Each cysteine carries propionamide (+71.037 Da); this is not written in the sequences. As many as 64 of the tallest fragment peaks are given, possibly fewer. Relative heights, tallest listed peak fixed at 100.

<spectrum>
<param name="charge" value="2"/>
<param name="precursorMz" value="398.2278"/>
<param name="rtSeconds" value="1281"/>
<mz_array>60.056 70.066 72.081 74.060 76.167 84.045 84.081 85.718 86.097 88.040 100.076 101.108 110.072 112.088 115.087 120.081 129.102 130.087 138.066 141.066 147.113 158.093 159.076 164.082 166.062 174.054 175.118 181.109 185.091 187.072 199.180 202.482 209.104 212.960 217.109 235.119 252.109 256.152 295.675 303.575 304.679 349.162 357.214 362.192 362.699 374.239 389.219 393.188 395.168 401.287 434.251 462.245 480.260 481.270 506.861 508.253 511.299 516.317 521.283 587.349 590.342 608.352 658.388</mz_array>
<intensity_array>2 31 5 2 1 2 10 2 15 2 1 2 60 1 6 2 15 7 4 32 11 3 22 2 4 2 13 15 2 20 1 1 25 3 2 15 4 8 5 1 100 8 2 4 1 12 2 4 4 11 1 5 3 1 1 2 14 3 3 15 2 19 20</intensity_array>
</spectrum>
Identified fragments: 175.118: y1 +R; 401.287: y3 +LL; 516.317: y4 +D; 587.349: y5 +A; 658.388: y6 +A; 209.104: b2 +HA; 395.168: b4 +AD; 508.253: b5 +L; 158.093: y1-NH3; 181.109: a2; 480.260: a5; 389.219: p-H2O^2; 86.097: imm(L/I); 88.040: imm(D); 110.072: imm(H); 112.088: imm(R-NH3)
Candidate: HAADLLR (confidence 99%)
Modifications: none
Precursor error: +1.5 ppm
Share of listed intensity explained: 32%
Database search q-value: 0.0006
From protein: Oxidoreductase NAD-binding domain-containing protein 1 (OXNAD1, Q58DM7)
Residues: 187-193
Organism: Bos taurus
Measured neutral mass: 794.441 Da

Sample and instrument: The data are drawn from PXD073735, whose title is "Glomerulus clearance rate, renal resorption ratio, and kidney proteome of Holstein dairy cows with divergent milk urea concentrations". The sample under study is from Bos taurus. Experimental condition: strain: German Holstein; material: kidney cortex and medulla; medium: total mixed ration, 15% crude protein. The sample was digested using trypsin. Instrument = Q Exactive HF.